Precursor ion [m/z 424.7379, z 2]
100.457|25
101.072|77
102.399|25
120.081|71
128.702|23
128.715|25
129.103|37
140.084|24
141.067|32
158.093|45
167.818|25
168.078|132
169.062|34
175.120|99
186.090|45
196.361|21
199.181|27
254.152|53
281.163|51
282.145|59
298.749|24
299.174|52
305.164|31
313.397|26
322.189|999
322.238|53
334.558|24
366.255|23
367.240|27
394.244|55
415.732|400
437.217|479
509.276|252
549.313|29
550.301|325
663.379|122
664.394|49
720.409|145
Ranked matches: {"QGLLDFR": "99%"}
Calculated mass: 847.4552 Da | Mass error: +7.1 ppm | Intensity explained: 83% | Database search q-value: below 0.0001 | Protein: Radical SAM protein (C3Y92_07695, A0A4P6HJ54) | Observed mass: 847.461 Da | Residues whose order the peaks leave open: none
Fragment matches: 175.120 y1 | 322.189 y2 | 437.217 y3 | 550.301 y4 | 720.409 y6 | 186.090 b2 | 299.174 b3 | 305.164 y2-NH3 | 168.078 b2-H2O | 169.062 b2-NH3 | 281.163 b3-H2O | 282.145 b3-NH3 | 394.244 b4-H2O | 509.276 b5-H2O | 101.072 a1 | 158.093 a2 | 415.732 parent-H2O²⁺ | 120.081 Imm-F

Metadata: Sample details: material: cells; genotype: wild type; treatment: electron donor: methanol; dose: 20 mM; medium: sulfate basal medium with cobalt and vitamin B12; time: mid-exponential phase. The digest was prepared with trypsin. The fragmentation method was HCD, and the measurements were made on Orbitrap Exploris 480.